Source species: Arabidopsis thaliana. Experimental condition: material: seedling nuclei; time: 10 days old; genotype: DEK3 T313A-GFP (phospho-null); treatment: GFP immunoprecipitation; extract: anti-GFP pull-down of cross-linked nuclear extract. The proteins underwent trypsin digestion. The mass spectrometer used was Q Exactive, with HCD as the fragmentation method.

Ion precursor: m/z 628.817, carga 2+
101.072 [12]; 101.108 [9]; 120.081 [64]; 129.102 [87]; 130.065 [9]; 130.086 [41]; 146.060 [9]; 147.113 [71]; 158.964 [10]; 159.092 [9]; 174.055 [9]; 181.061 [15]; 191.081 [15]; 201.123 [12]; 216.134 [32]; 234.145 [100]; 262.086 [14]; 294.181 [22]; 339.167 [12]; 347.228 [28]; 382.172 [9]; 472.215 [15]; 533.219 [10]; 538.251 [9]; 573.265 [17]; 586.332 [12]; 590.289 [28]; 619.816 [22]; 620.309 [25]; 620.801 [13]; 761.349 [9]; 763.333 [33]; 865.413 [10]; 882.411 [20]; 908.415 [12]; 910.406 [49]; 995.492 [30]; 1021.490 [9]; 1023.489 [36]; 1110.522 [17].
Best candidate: RDAETW(kyn)FLSK
Confidence: probable, 90%
Other contenders: -
Elemental formula: C56H85N15O18
Calculated mass: 1255.6197 Da
Explained intensity: 75%
Backbone bonds with an ion: 6 of 9
Source protein: Keratin, type I cytoskeletal 16 (KRT16, P08779)
Residues: 302-311
Organism: Homo sapiens
Measured neutral mass: 1255.619 Da
Fragment matches: {"147.113": "y1", "234.145": "y2", "347.228": "y3", "472.215": "b4", "573.265": "b5", "763.333": "b6", "382.172": "b6^2", "910.406": "b7", "1023.489": "b8", "1110.522": "b9", "129.102": "y1-H2O", "130.086": "y1-NH3", "216.134": "y2-H2O", "882.411": "a7", "995.492": "a8", "619.816": "precursor-H2O^2", "620.309": "precursor-NH3^2", "201.123": "LS internal", "101.108": "K immonium", "120.081": "F immonium", "159.092": "W immonium"}